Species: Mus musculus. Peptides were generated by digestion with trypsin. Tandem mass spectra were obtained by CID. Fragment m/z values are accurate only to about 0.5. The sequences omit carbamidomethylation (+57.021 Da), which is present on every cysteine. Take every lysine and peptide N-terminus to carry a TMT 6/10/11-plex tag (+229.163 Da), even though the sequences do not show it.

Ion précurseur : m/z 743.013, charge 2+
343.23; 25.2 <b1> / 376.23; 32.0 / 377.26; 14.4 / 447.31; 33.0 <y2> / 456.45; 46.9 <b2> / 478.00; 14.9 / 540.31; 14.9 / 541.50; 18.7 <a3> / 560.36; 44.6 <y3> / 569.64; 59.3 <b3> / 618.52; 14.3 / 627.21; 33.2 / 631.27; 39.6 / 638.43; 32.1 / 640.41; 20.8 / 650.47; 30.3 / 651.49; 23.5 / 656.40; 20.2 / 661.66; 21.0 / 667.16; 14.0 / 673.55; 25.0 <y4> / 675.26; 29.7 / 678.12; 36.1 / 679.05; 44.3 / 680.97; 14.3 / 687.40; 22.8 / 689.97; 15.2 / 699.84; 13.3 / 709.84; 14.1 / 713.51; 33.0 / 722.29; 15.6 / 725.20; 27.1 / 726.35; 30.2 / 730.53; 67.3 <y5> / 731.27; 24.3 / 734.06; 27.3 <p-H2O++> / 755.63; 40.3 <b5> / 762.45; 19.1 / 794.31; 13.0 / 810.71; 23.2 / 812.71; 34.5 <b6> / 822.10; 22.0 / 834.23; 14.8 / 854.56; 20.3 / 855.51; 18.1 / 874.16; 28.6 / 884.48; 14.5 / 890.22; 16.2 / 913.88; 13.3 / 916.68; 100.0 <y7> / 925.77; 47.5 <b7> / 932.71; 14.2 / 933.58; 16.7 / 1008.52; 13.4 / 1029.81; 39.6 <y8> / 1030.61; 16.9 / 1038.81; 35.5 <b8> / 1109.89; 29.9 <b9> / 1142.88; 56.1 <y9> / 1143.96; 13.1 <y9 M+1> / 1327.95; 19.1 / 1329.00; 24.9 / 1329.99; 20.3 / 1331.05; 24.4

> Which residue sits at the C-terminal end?
K (lysine).

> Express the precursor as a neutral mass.
From (m/z − 1.00728) × 2 we get 1484.011 Da.

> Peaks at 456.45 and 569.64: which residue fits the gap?
Between the peaks lies a gap of 113.19, matching leucine or isoleucine (L/I), for which the residue mass is 113.08.

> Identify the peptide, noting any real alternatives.
LLISVGLLAK (prob. 0.99)

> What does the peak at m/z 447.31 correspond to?
The signal at m/z 447.31 is annotated y2: the last 2 residues (AK), charge 1+.

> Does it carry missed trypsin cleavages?
It has none.

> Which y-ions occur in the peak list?
y2, y3, y4, y5, y7, y8 and y9.

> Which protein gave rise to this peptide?
CMP-sialic acid transporter (Slc35a1, Q61420), residues 56 to 65.